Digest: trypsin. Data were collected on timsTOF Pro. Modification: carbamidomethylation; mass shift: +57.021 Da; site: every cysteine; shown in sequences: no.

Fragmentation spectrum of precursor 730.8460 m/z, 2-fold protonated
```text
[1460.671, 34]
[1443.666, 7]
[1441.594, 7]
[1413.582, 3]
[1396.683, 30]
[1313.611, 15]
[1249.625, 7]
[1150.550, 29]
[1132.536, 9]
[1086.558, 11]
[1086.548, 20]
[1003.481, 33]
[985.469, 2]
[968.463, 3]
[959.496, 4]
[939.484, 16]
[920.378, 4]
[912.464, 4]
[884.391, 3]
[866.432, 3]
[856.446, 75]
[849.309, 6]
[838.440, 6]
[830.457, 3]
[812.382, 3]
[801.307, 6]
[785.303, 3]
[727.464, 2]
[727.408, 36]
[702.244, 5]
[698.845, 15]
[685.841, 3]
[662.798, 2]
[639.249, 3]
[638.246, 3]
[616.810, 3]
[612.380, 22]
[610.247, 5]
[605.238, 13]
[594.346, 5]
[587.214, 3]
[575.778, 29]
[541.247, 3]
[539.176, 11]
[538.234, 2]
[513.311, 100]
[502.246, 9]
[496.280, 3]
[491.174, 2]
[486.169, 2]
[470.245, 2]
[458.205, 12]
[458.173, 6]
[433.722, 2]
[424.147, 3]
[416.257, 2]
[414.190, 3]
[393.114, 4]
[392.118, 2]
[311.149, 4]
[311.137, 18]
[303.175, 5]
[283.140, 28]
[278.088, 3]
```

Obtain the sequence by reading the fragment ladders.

The precursor ion (m/z 730.8460, charge 2+) has a neutral mass of 1459.677 Da.

With water plus a proton (19.018) as the starting point, the y ladder from the C-terminus reads:
y? 303.175: +284.157 = a gap that may be Q + R (this step gives no order)
y? 416.257: +113.082 = L/I
y? 513.311: +97.054 = P
y? 612.380: +99.069 = V
y? 727.408: +115.028 = D
y? 856.446: +129.038 = E
y? 1003.481: +147.035 = M(+15.99)
y? 1150.550: +147.069 = F
y? 1313.611: +163.061 = Y
Gap between the last y ion and the whole peptide (MH+): 147.07 = F

b series from the N-terminal end, starting value H+ (1.007):
b2 311.137: +310.130 = a gap that may be F + Y (this step gives no order)
b3 458.205: +147.068 = F
b4 605.238: +147.033 = M(+15.99)
b6 849.309: +244.071 = a gap that may be D + E, or M(+15.99) + P (this step gives no order)

What the steps support is FYFM[+15.9949]EDVPL<gap 284.157>; they leave the rest open. Mass does not tell L from I, so L stands for either.

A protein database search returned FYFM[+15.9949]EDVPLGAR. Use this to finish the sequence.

The gap of 284.157 is GAR, calculated 284.160.
The whole peptide comes to 1459.681 Da, against 1459.677 measured.

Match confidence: 99%
Labelled peaks:
283.140 a2
303.175 y3
311.137 b2
416.257 y4
458.173 YFM[+15.9949] internal
458.205 b3
470.245 y9-CH4SO²⁺
491.174 M[+15.9949]EDV internal
496.280 y5-NH3
502.246 y9²⁺
513.311 y5
539.176 FM[+15.9949]ED internal
575.778 y10²⁺
587.214 YFM[+15.9949]E internal
605.238 b4
612.380 y6
698.845 prec-CH4SO²⁺
727.408 y7
838.440 y8-H2O
849.309 b6
856.446 y8
939.484 y9-CH4SO
985.469 y9-H2O
1003.481 y9
1086.548 y10-CH4SO
1132.536 y10-H2O
1150.550 y10
1313.611 y11
1460.671 prec